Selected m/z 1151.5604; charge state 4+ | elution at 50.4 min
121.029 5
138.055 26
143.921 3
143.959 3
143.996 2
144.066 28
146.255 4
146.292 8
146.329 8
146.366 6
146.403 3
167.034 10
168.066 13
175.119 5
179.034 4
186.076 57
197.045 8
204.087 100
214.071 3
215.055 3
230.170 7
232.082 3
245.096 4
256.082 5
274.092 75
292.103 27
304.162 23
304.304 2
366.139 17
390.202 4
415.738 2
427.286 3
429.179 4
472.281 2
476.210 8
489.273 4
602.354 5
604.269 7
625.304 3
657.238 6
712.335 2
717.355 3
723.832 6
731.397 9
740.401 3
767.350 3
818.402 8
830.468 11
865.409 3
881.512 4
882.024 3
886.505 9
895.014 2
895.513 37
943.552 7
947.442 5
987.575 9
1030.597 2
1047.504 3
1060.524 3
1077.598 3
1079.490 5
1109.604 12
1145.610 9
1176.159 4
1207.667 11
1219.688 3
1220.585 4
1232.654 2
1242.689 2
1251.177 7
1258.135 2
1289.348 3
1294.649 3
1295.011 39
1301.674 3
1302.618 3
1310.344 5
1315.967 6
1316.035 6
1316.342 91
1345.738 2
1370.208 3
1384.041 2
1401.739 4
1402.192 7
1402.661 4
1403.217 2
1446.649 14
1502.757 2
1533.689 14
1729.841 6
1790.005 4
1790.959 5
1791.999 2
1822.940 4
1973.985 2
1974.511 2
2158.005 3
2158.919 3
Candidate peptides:
1. (tmt)-C(cam)VLEVISDSLSK(tmt)PSPM(ox)PVSPEC(cam)LETLQGDER and O-linked sugar of composition HexNAc1Hex1NeuAc1 (+656.228 Da), position not fixed by the fragments: 0.90
Precursor neutral mass: 4602.212 Da
Explained peaks: 138.055 ox HexNAc fragment, 144.066 ox HexNAc fragment, 168.066 ox HexNAc-2H2O, 175.119 y1, 186.076 ox HexNAc-H2O, 204.087 ox HexNAc, 230.170 cleaved tag, 245.096 internal-PM(ox), 274.092 ox NeuAc-H2O, 292.103 ox NeuAc, 304.162 y2, 366.139 ox HexHexNAc, 390.202 b1, 429.179 internal-PSPM(ox), 476.210 y4, 489.273 b2, 602.354 b3, 604.269 y5, 625.304 internal-PSPM(ox)PV, 657.238 ox HexHexNAcNeuAc, 717.355 y6, 723.832 y12++, 731.397 b4, 767.350 y13++, 818.402 y7, 830.468 b5, 865.409 y15++, 886.505 b12-H2O++, 895.513 b12++, 943.552 b6, 947.442 y8, 1030.597 b7, 1060.524 y9, 1079.490 y19++, 1109.604 b16++, 1145.610 b8, 1207.667 b18++, 1232.654 b9, 1251.177 b19++, 1258.135 y20++, 1316.342 Y0+++, 1345.738 b10, 1384.041 Y1+++, 1446.649 y12, 1533.689 y13, 1790.005 b12, 1973.985 Y0++, 2158.005 y19

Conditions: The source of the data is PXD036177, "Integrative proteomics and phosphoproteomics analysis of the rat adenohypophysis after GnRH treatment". organism=Rattus norvegicus. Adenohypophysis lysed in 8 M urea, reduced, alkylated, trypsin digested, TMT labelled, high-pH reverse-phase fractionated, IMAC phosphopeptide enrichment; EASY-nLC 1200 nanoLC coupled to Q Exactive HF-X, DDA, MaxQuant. Conditions of this sample: material: adenohypophysis; multiplexed conditions: negative control and GnRH (gonadorelin) treated. Digestion: trypsin. Fragmentation was carried out by HCD.